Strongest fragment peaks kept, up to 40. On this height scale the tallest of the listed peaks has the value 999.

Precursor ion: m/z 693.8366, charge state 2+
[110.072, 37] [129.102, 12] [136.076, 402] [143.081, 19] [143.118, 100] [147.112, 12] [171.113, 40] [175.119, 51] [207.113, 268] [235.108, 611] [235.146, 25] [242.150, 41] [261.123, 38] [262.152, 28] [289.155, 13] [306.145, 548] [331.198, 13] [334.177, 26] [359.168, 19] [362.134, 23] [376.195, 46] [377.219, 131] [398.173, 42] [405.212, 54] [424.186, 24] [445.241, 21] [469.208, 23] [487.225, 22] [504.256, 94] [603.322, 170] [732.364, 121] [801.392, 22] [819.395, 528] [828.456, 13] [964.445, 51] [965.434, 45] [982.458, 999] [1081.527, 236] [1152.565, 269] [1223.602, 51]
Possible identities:
* YAAVYSEVQNSR: secure
Mods: none
Chemical formula: C60H91N17O21
Theoretical neutral mass: 1385.6575 Da
Mass error: +0.8 ppm
Share of listed intensity explained: 94%
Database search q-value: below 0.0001
Order taken from the database: none
Labelled peaks: 136.08 -> Y immonium; 143.08 -> int AA; 143.12 -> int AV-CO; 171.11 -> int AV; 175.12 -> y1; 207.11 -> a2; 235.11 -> b2; 242.15 -> int AAV; 262.15 -> y2; 306.15 -> b3; 334.18 -> int AVY; 359.17 -> y3-NH3; 376.20 -> y3; 377.22 -> a4; 405.21 -> b4; 487.23 -> y4-NH3; 504.26 -> y4; 603.32 -> y5; 732.36 -> y6; 801.39 -> y7-H2O; 819.40 -> y7; 964.45 -> y8-H2O; 965.43 -> y8-NH3; 982.46 -> y8; 1081.53 -> y9; 1152.57 -> y10; 1223.60 -> y11

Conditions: Taxonomy: Solanum lycopersicum. Proteomes of tomato Micro-Tom wild type and gh3 mutant stamens are compared. Stamens from 10 mm buds were sampled under normal conditions and after 5 days of heat stress. The design tests genotype and heat effects. Sample conditions: strain: Micro-Tom; material: stamens from 10 mm floral buds. The protease here was trypsin. Analysis was carried out on Q Exactive.